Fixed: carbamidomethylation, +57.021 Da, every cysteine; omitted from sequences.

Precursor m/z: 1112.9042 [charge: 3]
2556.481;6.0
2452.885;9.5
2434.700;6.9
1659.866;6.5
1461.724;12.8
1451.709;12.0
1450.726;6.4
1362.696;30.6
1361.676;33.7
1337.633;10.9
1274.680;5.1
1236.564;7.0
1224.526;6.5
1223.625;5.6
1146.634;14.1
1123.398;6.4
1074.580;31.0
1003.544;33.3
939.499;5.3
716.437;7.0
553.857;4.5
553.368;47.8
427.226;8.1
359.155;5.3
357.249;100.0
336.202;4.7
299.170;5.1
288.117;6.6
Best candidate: ETGAIATAEEHNIIGGLGAAVSEAAGETYPVPIK
Certainty: 90%
Bond coverage: 13 of 33
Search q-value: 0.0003
Protein: Transketolase, C-terminal subunit (tktB, A0A060HS98)
Location: 249-282
Organism: Nitrososphaera viennensis
Neutral mass: 3335.691 Da
Order not fixed by the main ion series: E1-G3, I5-N12, G15-L17, G18-V21, E23-A24, G26-T28, P30-V31, P32-K34
Fragment matches: {"b3": 288.117, "int GLGA": 299.170, "y3": 357.249, "b4": 359.155, "y5": 553.368, "y6": 716.437, "y9": 1003.544, "y10": 1074.580, "b12": 1224.526, "y12": 1274.680, "b13": 1337.633, "y13": 1361.676, "b14": 1450.726, "y17": 1659.866}

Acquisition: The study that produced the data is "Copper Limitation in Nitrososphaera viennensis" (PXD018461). Sampled organism(s): Nitrososphaera viennensis EN76. Sample details: strain: EN76; material: cells; treatment: copper limitation (TETA chelator); time: 13 days; extract: TRIzol protein extract. Proteins were subjected to digestion with trypsin. Tandem mass spectra were obtained on Q Exactive Plus. Peaks come from MaxQuant's processed lists, in which most multiply charged fragments are given as 1+.